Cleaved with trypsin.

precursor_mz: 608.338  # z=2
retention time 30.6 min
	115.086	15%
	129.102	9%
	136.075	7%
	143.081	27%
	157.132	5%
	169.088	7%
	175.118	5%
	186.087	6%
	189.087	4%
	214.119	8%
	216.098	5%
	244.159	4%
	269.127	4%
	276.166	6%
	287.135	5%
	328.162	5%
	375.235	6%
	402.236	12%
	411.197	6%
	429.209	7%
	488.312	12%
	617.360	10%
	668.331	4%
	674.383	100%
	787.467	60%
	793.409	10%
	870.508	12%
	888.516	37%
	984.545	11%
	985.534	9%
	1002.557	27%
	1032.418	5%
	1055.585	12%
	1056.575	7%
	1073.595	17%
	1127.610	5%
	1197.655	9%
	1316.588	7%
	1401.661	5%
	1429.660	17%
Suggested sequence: AAANTLGELVTR, probability 99%
Modifications: none
Formula: C51H90N16O18
Bond coverage: 9 of 11
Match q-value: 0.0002
Neutral mass: 1214.661 Da
Annotation: 175.12 y1+, 276.17 y2+, 375.24 y3+, 617.36 y5+, 674.38 y6+, 787.47 y7+, 888.52 y8+, 1002.56 y9+, 1073.60 y10+, 143.08 b2+, 214.12 b3+, 328.16 b4+, 429.21 b5+, 870.51 y8-H2O+, 984.55 y9-H2O+, 985.53 y9-NH3+, 1055.59 y10-H2O+, 1056.58 y10-NH3+, 1127.61 y11-NH3+, 411.20 b5-H2O+, 115.09 a2+, 186.09 int(AN), 216.10 int(NT), 287.14 int(ANT)